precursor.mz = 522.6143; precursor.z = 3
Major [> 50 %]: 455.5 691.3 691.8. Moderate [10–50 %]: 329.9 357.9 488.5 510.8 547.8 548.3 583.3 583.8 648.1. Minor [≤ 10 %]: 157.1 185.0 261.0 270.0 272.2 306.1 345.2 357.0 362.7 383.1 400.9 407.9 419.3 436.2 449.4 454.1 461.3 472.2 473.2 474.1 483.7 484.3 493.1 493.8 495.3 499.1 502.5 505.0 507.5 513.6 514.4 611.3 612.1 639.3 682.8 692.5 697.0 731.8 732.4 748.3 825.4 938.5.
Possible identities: {"ALSEAGAEIIHEGLR": "almost certain, 99%"}
PTMs: none
Molecular formula: C67H112N20O23
Mass error: +0.1 ppm
Share of listed intensity explained: 49%
Backbone bonds with an ion: 6 of 14
Protein: Flavin-dependent pyridine nucleotideoxidoreductase (noxA, Q9HP48)
Taxon: Halobacterium salinarum
Specificity: one end was not made by the enzyme
Peak identities: 419.3 y7^2+, 483.7 y8^2+, 547.8 y10^2+, 583.3 y11^2+, 648.1 y12^2+, 691.8 y13^2+, 185.0 b2, 472.2 b5, 455.5 y13-H2O^3+, 510.8 y9-NH3^2+ or y9-H2O^2+, 473.2 b5 13C

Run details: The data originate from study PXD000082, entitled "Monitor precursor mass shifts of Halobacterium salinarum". Species listed for the study: Halobacterium salinarum and Homo sapiens. Recorded for this sample: strain: NRC-1; material: gas vesicle-depleted cell lysate; medium: complex Halobacterium medium with trace metals (CM+). Protein cleavage by trypsin. Setup: LTQ Orbitrap, CID. Fragment m/z values are accurate only to about 0.5.